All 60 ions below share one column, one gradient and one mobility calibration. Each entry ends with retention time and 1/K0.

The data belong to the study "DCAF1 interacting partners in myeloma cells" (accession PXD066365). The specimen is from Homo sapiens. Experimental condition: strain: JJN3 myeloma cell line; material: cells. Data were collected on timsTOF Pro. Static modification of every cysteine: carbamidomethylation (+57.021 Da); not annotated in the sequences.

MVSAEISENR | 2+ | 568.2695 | 41.4 min | 0.857
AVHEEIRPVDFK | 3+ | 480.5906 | 46.1 min | 0.808
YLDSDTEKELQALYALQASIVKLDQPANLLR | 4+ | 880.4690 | 114.3 min | 0.923
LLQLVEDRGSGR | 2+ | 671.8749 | 51.3 min | 0.963
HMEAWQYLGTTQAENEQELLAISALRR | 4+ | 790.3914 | 98.5 min | 1.013
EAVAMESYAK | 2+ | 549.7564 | 44.7 min | 0.861
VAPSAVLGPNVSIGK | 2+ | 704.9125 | 71.3 min | 0.953
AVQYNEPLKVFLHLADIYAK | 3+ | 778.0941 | 108.2 min | 1.012
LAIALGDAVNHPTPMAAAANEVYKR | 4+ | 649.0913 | 84.0 min | 0.923
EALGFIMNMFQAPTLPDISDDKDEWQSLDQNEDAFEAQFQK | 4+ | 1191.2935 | 116.1 min | 1.021
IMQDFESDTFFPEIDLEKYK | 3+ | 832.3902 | 103.4 min | 1.028
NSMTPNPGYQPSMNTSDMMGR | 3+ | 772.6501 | 73.9 min | 0.920
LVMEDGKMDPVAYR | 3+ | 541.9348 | 64.8 min | 0.807
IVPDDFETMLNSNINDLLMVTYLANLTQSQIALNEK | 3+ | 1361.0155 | 119.0 min | 1.389
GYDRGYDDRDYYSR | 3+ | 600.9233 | 41.7 min | 0.831
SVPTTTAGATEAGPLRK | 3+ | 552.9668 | 44.0 min | 0.851
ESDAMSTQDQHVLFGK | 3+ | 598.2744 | 59.3 min | 0.857
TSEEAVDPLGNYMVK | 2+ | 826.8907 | 81.6 min | 1.020
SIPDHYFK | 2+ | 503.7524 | 50.8 min | 0.834
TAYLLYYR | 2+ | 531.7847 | 71.2 min | 0.870
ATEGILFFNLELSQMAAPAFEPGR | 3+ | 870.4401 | 114.7 min | 1.049
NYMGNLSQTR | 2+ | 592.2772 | 45.5 min | 0.886
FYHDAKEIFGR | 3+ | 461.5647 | 54.2 min | 0.769
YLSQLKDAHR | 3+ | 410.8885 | 32.9 min | 0.722
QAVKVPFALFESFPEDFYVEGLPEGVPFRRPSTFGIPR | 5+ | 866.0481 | 111.3 min | 1.009
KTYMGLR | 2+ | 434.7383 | 32.3 min | 0.781
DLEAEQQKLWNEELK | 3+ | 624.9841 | 82.2 min | 0.857
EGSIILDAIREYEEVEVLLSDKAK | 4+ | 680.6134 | 115.1 min | 0.930
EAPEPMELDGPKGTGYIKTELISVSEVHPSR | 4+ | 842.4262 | 89.6 min | 1.019
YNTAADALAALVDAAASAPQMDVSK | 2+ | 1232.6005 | 113.5 min | 1.327
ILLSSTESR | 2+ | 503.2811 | 42.2 min | 0.839
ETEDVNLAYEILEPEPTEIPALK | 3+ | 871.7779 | 107.7 min | 0.965
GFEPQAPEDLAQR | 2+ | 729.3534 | 63.9 min | 0.973
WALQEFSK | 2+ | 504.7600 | 71.0 min | 0.823
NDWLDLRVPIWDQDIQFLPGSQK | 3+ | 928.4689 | 111.8 min | 0.964
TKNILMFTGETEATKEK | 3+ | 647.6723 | 56.4 min | 0.883
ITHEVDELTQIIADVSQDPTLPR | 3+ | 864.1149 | 108.0 min | 1.029
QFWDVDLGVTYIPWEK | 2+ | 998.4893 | 110.6 min | 1.157
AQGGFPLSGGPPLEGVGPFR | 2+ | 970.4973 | 99.5 min | 1.114
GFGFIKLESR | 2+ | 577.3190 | 70.7 min | 0.906
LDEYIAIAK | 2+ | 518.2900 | 64.1 min | 0.844
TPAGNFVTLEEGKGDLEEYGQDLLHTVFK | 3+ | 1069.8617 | 110.2 min | 1.240
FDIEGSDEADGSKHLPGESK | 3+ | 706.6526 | 54.7 min | 0.891
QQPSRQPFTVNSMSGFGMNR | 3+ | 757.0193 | 74.4 min | 0.880
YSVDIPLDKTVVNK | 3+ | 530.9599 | 71.9 min | 0.826
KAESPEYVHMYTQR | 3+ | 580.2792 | 43.4 min | 0.855
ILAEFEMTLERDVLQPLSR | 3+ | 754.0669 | 109.8 min | 0.911
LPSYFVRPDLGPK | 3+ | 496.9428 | 75.7 min | 0.820
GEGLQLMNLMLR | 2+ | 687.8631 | 101.5 min | 0.965
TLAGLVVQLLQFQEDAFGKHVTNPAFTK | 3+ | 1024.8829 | 114.3 min | 1.134
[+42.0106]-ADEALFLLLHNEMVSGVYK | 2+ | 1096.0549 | 115.7 min | 1.281
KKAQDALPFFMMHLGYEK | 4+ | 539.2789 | 87.7 min | 0.864
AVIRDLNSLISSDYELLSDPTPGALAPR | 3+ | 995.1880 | 108.7 min | 1.026
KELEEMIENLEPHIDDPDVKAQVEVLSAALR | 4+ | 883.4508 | 108.0 min | 0.940
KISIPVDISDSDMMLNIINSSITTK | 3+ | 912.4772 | 109.9 min | 0.996
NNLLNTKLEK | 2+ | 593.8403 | 44.3 min | 0.928
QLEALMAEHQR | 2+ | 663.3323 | 45.9 min | 0.971
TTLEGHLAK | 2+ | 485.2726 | 17.2 min | 0.841
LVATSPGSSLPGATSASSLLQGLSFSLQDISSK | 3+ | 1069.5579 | 113.5 min | 1.207
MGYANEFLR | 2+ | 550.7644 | 68.3 min | 0.865